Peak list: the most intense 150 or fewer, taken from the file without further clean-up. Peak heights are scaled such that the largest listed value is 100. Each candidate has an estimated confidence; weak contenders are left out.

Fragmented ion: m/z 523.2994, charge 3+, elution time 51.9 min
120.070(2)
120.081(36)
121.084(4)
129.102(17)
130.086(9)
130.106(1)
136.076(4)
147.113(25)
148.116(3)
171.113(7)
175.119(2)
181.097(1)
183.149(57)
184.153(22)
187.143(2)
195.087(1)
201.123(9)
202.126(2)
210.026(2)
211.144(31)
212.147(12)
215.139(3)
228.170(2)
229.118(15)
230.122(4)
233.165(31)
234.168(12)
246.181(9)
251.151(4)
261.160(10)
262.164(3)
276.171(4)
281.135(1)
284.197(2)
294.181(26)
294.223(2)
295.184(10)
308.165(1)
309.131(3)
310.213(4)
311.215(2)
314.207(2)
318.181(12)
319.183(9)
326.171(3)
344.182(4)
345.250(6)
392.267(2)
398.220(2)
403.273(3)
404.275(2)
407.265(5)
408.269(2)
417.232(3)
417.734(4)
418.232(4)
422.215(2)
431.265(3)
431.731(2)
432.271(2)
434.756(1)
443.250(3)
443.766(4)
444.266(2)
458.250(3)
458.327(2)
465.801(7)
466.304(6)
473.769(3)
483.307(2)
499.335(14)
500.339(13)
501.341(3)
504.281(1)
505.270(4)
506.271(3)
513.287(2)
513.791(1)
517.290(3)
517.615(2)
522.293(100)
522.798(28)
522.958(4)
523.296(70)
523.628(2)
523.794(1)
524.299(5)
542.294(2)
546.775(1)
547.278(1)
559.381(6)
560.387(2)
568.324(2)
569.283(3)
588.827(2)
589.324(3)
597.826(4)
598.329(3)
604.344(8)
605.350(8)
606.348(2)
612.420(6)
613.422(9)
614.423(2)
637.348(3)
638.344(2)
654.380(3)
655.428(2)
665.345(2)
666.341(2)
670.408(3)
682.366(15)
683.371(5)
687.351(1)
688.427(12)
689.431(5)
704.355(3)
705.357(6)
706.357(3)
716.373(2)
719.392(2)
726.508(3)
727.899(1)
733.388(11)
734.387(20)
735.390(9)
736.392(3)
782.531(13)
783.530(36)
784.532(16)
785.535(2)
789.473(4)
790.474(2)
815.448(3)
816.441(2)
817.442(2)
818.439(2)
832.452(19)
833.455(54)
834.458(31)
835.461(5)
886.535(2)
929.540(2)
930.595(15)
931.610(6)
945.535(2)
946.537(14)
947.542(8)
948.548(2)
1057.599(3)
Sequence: LFLHGNPTETIVVK
Assignment confidence: very strong, 99%
Competing matches: nothing close
PTMs: none; Formula: C73H118N18O20; Matched intensity: 30%; Bonds covered: 12 of 13; Order taken from the database: T10-I11
Peak labels: 147.113: y1 +K | 246.181: y2 +V | 345.250: y3 +V | 559.381: y5 +TI | 688.427: y6 +E | 789.473: y7 +T | 886.535: y8 +P | 443.766: y8²⁺ | 1057.599: y10 +GN | 597.826: y11²⁺ +H | 727.899: y13²⁺ +FL | 261.160: b2 +LF | 568.324: b5 +LHG | 682.366: b6 +N | 129.102: y1-H2O | 130.086: y1-NH3 | 228.170: y2-H2O | 670.408: y6-H2O | 434.756: y8-H2O²⁺ | 588.827: y11-H2O²⁺ | 719.392: y13-NH3²⁺ | 665.345: b6-NH3 | 431.731: b8-H2O²⁺ | 546.775: b10-H2O²⁺ | 233.165: a2 | 517.290: precursor-H2O³⁺ | 523.296: precursor³⁺ | 309.131: int. HGN | 314.207: int. TIV | 326.171: int. ETI-H2O | 344.182: int. ETI | 398.220: int. FLH | 422.215: int. LHGN | 443.250: int. ETIV | 120.081: immonium F | 121.084: immonium F isotope | 130.106: y1-H2O isotope | 148.116: y1 isotope | 234.168: a2 isotope | 262.164: b2 isotope | 444.266: y8²⁺ isotope | 523.628: precursor³⁺ isotope | 547.278: b10-H2O²⁺ isotope | 560.387: y5 isotope | 589.324: y11-H2O²⁺ isotope | 598.329: y11²⁺ isotope | 683.371: b6 isotope | 689.431: y6 isotope | 790.474: y7 isotope
Probable second peptide in the scan: IFGLLPVRK (2+, m/z 521.84): 318.181: b3 | 431.265: b4 | 499.335: y4 | 612.420: y5

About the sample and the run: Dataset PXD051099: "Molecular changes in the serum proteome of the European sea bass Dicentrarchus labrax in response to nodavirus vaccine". Sample species: Dicentrarchus labrax. Digested with trypsin. Spectra were acquired on Orbitrap Exploris 480.